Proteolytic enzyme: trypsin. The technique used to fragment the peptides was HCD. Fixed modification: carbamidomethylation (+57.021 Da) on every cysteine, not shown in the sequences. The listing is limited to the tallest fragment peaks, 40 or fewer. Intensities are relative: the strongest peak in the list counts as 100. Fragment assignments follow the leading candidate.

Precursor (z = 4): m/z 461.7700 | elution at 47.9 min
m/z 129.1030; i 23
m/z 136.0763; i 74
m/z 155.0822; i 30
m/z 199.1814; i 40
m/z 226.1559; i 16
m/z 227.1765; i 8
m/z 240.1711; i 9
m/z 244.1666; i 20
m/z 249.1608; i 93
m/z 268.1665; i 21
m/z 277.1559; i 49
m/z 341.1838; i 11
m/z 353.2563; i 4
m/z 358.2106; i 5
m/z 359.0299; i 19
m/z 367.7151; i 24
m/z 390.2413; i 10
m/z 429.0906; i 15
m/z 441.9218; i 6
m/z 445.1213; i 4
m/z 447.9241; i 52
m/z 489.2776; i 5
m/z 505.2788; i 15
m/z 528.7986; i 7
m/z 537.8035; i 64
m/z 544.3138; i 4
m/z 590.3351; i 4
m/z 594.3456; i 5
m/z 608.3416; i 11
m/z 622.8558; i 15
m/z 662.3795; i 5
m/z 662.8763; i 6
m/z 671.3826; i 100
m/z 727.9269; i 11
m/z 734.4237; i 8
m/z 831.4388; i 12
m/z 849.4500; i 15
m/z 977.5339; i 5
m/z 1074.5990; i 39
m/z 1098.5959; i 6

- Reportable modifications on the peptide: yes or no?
  Nope.

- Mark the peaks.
  y2: 244.1666
y3: 358.2106
y4: 505.2788
y6: 734.4237
y6++: 367.7151
y7: 849.4500
y8++: 489.2776
y9: 1074.5990
y9++: 537.8035
y10++: 594.3456
y11++: 622.8558
y12++: 671.3826
y12+++: 447.9241
y13++: 727.9269
b2: 277.1559
b3: 390.2413
y1-H2O: 129.1030
y2-H2O: 226.1559
y3-NH3: 341.1838
y7-H2O: 831.4388
y9-H2O++: 528.7986
y12-H2O++: 662.3795
y12-NH3++: 662.8763
a2: 249.1608
internal PG: 155.0822
internal II-CO: 199.1814
internal II: 227.1765
internal IPG: 268.1665
internal PGIPKD: 608.3416
immonium Y: 136.0763

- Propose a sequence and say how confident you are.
  LYIIPGIPKDTKFNPK (high, 90%)